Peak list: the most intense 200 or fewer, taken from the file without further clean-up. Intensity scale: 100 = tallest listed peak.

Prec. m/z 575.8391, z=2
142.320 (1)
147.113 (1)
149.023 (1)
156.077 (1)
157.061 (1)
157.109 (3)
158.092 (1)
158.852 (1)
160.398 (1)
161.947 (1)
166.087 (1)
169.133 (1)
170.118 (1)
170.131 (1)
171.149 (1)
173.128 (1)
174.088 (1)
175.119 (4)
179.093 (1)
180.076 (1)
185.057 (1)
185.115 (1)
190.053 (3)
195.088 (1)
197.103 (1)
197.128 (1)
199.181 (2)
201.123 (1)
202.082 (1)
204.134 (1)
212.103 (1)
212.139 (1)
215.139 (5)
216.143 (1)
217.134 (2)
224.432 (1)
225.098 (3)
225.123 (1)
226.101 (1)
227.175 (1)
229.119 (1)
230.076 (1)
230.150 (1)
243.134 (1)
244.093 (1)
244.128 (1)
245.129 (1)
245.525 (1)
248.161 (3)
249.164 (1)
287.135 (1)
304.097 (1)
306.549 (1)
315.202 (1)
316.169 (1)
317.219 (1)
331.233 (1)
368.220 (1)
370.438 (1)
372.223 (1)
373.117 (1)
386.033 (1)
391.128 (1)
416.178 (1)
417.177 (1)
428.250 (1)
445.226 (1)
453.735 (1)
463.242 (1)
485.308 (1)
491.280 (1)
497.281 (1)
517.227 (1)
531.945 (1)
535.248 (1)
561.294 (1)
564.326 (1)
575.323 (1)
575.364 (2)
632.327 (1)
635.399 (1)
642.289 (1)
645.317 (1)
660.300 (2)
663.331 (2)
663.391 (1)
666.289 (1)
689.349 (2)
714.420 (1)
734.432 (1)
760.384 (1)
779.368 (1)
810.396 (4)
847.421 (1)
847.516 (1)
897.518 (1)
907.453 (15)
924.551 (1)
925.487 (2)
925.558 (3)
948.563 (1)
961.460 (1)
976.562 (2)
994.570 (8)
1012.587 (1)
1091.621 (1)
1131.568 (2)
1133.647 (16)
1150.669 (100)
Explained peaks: 175.119 (y1) | 897.518 (y8) | 994.570 (y9) | 564.326 (b5) | 663.391 (b6) | 734.432 (b7) | 847.516 (b8) | 976.562 (b9) | 157.109 (y1-H2O) | 158.092 (y1-NH3) | 287.135 (y2-NH3) | 635.399 (a6) | 948.563 (a9) | 1150.669 (precursor)
Likeliest peptide: RPPVNVAIER
Confidence in the match: probable, 90%
Monoisotopic mass: 1149.6618 Da | Error: +1.6 ppm | Share of listed intensity explained: 55% | Bonds covered: 7 of 9 | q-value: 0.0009 | Protein match: Ribonuclease P protein subunit p30 (Rpp30, O88796) | Protein's organism: Mus musculus | Residues the ladder does not order: P3-N5

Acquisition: The specimen is from Mus musculus. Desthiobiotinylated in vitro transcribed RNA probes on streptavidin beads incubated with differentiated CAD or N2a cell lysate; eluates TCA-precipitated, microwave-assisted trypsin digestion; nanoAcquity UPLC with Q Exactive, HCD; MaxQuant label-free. The sample: material: RNA pull-down eluate from differentiated neuronal cell lysate; extract: desthiobiotinylated RNA affinity purification. Digestion protease: trypsin. Instrument of acquisition: Q Exactive HF. Fragment peaks have been charge-reduced to 1+ wherever their charge could be determined.